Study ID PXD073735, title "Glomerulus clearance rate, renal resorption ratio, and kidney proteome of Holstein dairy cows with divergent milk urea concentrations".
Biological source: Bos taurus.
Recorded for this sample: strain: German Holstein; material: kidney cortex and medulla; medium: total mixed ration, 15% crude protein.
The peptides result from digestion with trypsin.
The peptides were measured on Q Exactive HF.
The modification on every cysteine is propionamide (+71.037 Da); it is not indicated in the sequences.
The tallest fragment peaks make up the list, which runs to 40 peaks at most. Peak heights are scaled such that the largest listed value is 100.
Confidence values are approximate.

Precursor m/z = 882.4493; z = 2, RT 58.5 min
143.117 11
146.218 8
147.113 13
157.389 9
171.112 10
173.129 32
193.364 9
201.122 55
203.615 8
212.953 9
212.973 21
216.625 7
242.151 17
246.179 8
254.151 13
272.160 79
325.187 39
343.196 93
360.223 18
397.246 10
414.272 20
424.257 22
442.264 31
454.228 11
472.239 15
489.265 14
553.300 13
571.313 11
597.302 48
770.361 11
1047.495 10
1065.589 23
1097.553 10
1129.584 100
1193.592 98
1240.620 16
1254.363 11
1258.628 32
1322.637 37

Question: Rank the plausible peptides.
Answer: SLAAVEPSM(+15.99)M(+15.99)LLENVK
Estimated confidence: firm

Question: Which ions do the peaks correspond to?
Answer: 143.117 = int(AV-CO), 147.113 = y1, 171.112 = int(AV), 173.129 = a2, 201.122 = b2, 242.151 = int(AAV), 246.179 = y2, 254.151 = b3-H2O, 272.160 = b3, 325.187 = b4-H2O, 343.196 = b4, 360.223 = y3, 414.272 = a5, 424.257 = b5-H2O, 442.264 = b5, 472.239 = y4-NH3, 489.265 = y4, 553.300 = b6-H2O, 571.313 = b6, 597.302 = y10^2+, 1129.584 = y10-CH4SO, 1193.592 = y10, 1258.628 = y11-CH4SO, 1322.637 = y11

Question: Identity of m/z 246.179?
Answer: The identity of the m/z 246.179 peak is y2: the last 2 residues (VK), charge 1+.

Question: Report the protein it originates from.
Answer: Family with sequence similarity 151 member B (FAM151B, A0A3Q1N8K4), residues 119 to 134.

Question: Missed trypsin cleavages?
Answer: No missed cleavages.